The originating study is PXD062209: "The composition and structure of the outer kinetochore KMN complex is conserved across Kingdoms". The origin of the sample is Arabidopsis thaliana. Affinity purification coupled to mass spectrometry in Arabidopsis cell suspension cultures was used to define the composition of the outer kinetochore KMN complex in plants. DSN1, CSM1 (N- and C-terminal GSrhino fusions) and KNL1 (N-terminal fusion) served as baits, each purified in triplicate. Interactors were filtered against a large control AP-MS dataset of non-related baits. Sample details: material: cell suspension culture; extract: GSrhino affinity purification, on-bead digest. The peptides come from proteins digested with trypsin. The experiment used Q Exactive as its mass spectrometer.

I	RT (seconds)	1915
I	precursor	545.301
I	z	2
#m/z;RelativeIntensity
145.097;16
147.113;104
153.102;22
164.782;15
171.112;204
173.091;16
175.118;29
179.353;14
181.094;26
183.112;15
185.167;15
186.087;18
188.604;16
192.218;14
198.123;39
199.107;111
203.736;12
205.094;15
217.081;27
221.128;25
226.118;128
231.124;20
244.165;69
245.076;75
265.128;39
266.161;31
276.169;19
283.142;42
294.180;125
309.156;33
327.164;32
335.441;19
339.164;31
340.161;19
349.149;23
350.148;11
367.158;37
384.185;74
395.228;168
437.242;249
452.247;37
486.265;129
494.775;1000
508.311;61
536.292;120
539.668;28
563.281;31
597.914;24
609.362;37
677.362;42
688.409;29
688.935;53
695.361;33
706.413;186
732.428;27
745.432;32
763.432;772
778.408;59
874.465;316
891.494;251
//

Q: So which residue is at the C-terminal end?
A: Lysine, written K.

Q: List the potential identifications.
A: TPQGPTLTFK
P(correct): 99%

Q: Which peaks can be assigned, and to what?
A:
| m/z | ion |
|---|---|
| 147.113 | y1 |
| 294.180 | y2 |
| 395.228 | y3 |
| 508.311 | y4 |
| 609.362 | y5 |
| 706.413 | y6 |
| 763.432 | y7 |
| 891.494 | y8 |
| 494.775 | y9++ |
| 199.107 | b2 |
| 327.164 | b3 |
| 384.185 | b4 |
| 276.169 | y2-H2O |
| 874.465 | y8-NH3 |
| 437.242 | y8-H2O++ |
| 486.265 | y9-NH3++ |
| 181.094 | b2-H2O |
| 309.156 | b3-H2O |
| 367.158 | b4-NH3 |
| 677.362 | b7-H2O |
| 778.408 | b8-H2O |
| 171.112 | a2 |
| 536.292 | precursor-H2O++ |
| 186.087 | internal-QG |
| 198.123 | internal-PQ-CO |
| 226.118 | internal-PQ |
| 283.142 | internal-PQG |

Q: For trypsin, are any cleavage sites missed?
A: None present.

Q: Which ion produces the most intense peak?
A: At m/z 494.775: y9++, corresponding to the last 9 residues (PQGPTLTFK), charge 2+.